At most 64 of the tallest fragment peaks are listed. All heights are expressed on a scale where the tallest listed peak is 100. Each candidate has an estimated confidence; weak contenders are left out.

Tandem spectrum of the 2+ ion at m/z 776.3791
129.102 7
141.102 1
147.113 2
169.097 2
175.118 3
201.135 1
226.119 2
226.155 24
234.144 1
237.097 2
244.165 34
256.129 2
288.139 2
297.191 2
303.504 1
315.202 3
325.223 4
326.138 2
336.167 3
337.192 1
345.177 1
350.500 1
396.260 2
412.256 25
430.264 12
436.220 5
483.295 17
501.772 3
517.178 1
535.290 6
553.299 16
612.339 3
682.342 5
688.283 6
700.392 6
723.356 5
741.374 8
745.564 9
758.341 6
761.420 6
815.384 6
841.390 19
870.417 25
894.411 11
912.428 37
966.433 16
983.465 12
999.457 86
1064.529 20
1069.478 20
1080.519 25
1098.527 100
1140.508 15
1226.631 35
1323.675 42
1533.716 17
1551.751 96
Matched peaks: y1 = 147.113 | y2 = 244.165 | y3 = 315.202 | y4 = 412.256 | y5 = 483.295 | y6 = 612.339 | y7 = 741.374 | y8 = 870.417 | y9 = 999.457 | y10 = 1098.527 | y11 = 1226.631 | y12 = 1323.675 | b3 = 326.138 | b5 = 553.299 | b6 = 682.342 | b9 = 1069.478 | b10 = 1140.508 | y1-H2O = 129.102 | y2-H2O = 226.155 | y3-H2O = 297.191 | y7-H2O = 723.356 | y10-H2O = 1080.519 | b4-H2O = 436.220 | b5-H2O = 535.290 | parent = 1551.751 | int AP-CO = 141.102 | int AP = 169.097 | int PKV = 325.223 | int APKV = 396.260 | int EEEE = 517.178
Top hit: [+27.9949]-EAPKVEEEEAPAPK (highly likely)
Chemical formula: C67H106N16O26; Calculated mass: 1550.7464 Da; Share of listed intensity explained: 75%; Bond coverage: 12 of 13; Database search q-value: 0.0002; Protein: Uncharacterized protein (CHLRE_02g081250v5, A0A2K3E0L8); Protein positions: 583-596; Neutral mass: 1550.744 Da; Stretches of unproven order: E1-A2

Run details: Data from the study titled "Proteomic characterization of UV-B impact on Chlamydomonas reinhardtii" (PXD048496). Material from Chlamydomonas reinhardtii was analysed. Sample details: material: cells, membrane-enriched pellet; treatment: UV-B; time: 16 h; medium: High Salt Medium. The enzyme used for digestion was trypsin. Analysis was carried out on Q Exactive HF.